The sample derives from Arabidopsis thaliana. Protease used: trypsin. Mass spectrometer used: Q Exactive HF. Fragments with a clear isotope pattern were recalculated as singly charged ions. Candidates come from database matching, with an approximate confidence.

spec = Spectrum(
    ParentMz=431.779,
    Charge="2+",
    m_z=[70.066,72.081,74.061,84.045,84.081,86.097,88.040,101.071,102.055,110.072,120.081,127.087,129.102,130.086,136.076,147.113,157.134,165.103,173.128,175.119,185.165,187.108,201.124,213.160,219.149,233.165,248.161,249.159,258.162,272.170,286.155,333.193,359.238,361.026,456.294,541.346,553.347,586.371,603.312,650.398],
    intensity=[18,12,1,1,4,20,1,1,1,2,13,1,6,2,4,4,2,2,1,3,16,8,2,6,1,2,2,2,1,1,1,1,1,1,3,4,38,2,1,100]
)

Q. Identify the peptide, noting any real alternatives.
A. VLPPALPR
Match confidence: fairly confident, 95%
Other possibilities: none in contention

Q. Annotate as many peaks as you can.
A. imm(P) = 70.066; imm(V) = 72.081; imm(L/I) = 86.097; y1 = 175.119; a2 = 185.165; b2 = 213.160; y2 = 272.170; y4 = 456.294; y5 = 553.347; y6 = 650.398

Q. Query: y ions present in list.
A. y1, y2, y4, y5 and y6.